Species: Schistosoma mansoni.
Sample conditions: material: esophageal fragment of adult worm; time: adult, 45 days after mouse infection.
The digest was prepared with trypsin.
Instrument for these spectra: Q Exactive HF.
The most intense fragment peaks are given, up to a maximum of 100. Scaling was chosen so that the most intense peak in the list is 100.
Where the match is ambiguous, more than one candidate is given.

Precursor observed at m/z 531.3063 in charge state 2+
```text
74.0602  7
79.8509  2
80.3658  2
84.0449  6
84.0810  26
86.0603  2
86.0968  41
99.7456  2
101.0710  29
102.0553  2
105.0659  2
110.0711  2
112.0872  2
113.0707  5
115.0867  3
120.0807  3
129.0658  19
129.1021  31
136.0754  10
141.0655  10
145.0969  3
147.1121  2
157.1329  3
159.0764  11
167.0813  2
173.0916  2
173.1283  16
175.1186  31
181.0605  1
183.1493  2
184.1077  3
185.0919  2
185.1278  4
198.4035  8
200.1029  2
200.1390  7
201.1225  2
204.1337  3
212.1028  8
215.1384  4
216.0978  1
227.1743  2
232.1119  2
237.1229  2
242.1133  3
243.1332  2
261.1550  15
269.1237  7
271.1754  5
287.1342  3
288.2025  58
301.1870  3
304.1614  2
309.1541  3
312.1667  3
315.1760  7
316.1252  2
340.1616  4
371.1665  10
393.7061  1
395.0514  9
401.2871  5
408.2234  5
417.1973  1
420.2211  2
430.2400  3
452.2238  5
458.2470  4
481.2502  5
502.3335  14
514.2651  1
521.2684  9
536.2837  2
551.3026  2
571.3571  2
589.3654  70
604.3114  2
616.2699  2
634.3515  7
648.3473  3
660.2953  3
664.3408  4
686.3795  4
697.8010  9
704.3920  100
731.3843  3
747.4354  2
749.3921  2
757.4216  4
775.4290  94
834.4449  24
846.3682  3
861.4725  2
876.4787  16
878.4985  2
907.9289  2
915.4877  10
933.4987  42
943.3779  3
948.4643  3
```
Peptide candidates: {"KVGIGAQFGGK": "99%"}
Modified residues: none; Calculated monoisotopic mass: 1060.6029 Da; Intensity explained: 21%; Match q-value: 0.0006; Order taken from the database: K1-V2, G3-I4
Peak labels: y1 at 147.1121, y2 at 204.1337, y3 at 261.1550, y4 at 408.2234, y5 at 536.2837, y6^2 at 304.1614, y7 at 664.3408, y9 at 834.4449, y1-H2O at 129.1021, immonium Q-NH3 at 84.0449, immonium K-NH3 at 84.0810, immonium L/I at 86.0968, immonium Q at 101.0710, immonium F at 120.0807
Probably mixed in: GAGTADSTLIR, charge 2, m/z 531.28; its peaks: b2 at 129.0658, y1 at 175.1186, b4 at 287.1342, y2 at 288.2025, y3 at 401.2871, y4 at 502.3335, y5 at 589.3654, y6 at 704.3920, y7 at 775.4290, y8 at 876.4787, y9 at 933.4987